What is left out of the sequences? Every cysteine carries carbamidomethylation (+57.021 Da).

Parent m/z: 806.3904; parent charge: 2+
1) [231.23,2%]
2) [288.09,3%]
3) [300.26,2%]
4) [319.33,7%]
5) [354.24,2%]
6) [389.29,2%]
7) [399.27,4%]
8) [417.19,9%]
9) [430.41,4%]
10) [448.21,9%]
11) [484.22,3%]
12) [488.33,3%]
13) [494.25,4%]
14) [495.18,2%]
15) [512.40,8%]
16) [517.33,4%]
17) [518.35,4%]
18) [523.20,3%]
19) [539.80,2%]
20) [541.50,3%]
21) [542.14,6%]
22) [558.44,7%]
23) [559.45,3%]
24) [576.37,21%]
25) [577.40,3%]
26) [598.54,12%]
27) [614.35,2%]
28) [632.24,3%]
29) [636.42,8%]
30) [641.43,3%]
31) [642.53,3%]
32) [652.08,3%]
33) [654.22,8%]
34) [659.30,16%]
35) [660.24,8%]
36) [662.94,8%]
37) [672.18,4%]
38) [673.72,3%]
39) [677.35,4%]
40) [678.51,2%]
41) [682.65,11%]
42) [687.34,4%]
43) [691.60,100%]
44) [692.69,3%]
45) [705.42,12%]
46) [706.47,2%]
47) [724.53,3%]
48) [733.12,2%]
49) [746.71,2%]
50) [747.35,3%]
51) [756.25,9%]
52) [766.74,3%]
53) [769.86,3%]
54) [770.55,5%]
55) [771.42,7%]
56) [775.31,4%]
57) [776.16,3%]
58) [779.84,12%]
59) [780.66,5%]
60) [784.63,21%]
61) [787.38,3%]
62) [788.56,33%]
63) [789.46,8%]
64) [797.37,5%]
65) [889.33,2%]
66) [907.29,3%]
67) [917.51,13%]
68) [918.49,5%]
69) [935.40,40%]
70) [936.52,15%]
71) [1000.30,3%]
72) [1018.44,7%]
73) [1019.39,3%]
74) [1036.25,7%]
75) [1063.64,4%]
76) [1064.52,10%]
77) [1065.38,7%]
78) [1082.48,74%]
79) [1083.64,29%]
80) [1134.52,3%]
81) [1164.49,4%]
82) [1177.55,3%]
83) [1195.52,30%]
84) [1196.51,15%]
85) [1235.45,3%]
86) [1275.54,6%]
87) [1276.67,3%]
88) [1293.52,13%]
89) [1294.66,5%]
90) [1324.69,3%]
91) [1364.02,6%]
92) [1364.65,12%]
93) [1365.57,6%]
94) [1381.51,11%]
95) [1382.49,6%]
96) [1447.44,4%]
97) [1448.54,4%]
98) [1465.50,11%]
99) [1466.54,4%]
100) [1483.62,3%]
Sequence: TEGELFETEKEATK
P(correct): 99%
Runners-up: none
Molecular formula: C69H110N16O28 | Calculated monoisotopic mass: 1610.7675 Da | Share of listed intensity explained: 66% | Bond coverage: 12 of 13 | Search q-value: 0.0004
Explained peaks: 288.09 = b(3)+, 319.33 = y(3)+, 417.19 = b(4)+, 448.21 = y(4)+, 576.37 = y(5)+, 577.40 = y(5)+ isotope, 598.54 = y(10)++, 659.30 = b(6)-H2O+, 660.24 = b(6)-H2O+ isotope, 677.35 = b(6)+, 687.34 = y(6)-H2O+, 691.60 = y(12)++, 705.42 = y(6)+, 706.47 = y(6)+ isotope, 756.25 = y(13)++, 889.33 = b(8)-H2O+, 907.29 = b(8)+, 917.51 = y(8)-H2O+, 935.40 = y(8)+, 936.52 = y(8)+ isotope, 1018.44 = b(9)-H2O+, 1019.39 = b(9)-H2O+ isotope, 1036.25 = b(9)+, 1064.52 = y(9)-H2O+, 1082.48 = y(9)+, 1083.64 = y(9)+ isotope, 1164.49 = b(10)+, 1177.55 = y(10)-H2O+, 1195.52 = y(10)+, 1196.51 = y(10)+ isotope, 1275.54 = b(11)-H2O+, 1276.67 = b(11)-H2O+ isotope, 1293.52 = b(11)+, 1294.66 = b(11)+ isotope, 1324.69 = y(11)+, 1364.65 = b(12)+, 1365.57 = b(12)+ isotope, 1381.51 = y(12)+, 1382.49 = y(12)+ isotope, 1448.54 = b(13)-NH3+, 1465.50 = b(13)+, 1466.54 = b(13)+ isotope

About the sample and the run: The analysed material came from Oryza sativa. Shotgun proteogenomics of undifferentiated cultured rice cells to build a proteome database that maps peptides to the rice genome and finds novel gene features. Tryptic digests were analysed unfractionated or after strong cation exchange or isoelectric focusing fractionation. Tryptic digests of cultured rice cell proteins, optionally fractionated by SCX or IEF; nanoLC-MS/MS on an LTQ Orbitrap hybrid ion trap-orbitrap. Sample details: material: undifferentiated cultured cells; extract: tryptic digest. Proteins were cut into peptides with trypsin. Data acquired on LTQ Orbitrap. The fragment scans are low resolution (about ±0.5 m/z).